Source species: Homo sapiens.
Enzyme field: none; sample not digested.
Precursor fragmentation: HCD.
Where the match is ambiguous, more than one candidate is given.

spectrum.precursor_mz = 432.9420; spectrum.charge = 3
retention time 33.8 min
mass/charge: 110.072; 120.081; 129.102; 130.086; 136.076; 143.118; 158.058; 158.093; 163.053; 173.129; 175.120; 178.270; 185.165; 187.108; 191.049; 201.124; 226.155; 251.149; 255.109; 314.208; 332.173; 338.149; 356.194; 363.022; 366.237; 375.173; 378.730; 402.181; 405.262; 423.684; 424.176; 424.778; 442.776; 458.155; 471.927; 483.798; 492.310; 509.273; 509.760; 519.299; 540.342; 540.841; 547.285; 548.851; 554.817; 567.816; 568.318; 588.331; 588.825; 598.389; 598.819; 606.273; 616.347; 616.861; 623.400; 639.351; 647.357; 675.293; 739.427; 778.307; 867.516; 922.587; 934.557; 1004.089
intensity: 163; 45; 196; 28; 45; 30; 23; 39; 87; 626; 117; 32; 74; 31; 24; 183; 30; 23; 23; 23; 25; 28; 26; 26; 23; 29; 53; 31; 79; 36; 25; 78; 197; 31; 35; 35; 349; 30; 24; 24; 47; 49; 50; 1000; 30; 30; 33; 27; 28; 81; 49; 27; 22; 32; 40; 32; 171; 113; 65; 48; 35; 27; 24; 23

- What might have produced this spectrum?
    TVIVKGPRGTLR (prob. 99%)

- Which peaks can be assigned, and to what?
  175.12  y1
378.73  y7++
442.78  y8++
492.31  y9++
548.85  y10++
366.24  y10+++
201.12  b2
314.21  b3
598.39  b6
158.09  y1-NH3
739.43  y7-NH3
867.52  y8-NH3
483.80  y9-NH3++
540.34  y10-NH3++
173.13  a2
540.84  y10-NH3++ isotope